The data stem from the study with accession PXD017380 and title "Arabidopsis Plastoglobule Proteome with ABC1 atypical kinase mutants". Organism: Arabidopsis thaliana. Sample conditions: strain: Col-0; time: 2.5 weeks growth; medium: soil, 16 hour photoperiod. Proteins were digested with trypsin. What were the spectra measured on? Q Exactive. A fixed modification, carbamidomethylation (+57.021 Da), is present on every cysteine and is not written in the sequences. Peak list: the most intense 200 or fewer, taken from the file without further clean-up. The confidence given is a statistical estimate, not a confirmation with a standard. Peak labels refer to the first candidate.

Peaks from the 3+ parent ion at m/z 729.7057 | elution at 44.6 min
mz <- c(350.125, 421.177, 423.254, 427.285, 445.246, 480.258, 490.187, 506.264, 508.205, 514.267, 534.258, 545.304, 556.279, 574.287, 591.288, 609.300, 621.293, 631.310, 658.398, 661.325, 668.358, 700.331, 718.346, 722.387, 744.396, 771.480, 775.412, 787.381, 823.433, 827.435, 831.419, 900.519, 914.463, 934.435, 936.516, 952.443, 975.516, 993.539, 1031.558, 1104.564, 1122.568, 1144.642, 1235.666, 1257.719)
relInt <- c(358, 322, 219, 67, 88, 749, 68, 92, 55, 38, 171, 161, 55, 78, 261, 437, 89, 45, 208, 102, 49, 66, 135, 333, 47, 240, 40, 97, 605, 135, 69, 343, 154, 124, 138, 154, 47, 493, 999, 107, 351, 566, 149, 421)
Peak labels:
  421.177 b4
  445.246 int. PSFI
  480.258 y5
  506.264 a5
  534.258 b5
  574.287 int. PSFIE
  591.288 y6-H2O
  609.300 y6
  621.293 b6
  631.310 int. PSFIEG
  700.331 b7-H2O
  718.346 b7
  722.387 y7
  823.433 y8
  827.435 y16²⁺
  934.435 b9-H2O
  936.516 y9
  952.443 b9
  993.539 y10
  1104.564 y11-H2O
  1235.666 y12
Ranking: {"YDAAISPSFIEGLTLEGPIGH": "99%"}
Modified residues: none | Calculated mass: 2186.0895 Da | Precursor mass error: +2.6 ppm | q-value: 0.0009 | Precursor neutral mass: 2186.095 Da | Residues the ladder does not order: Y1-A4, S8-F9, I10-E11, G17-H21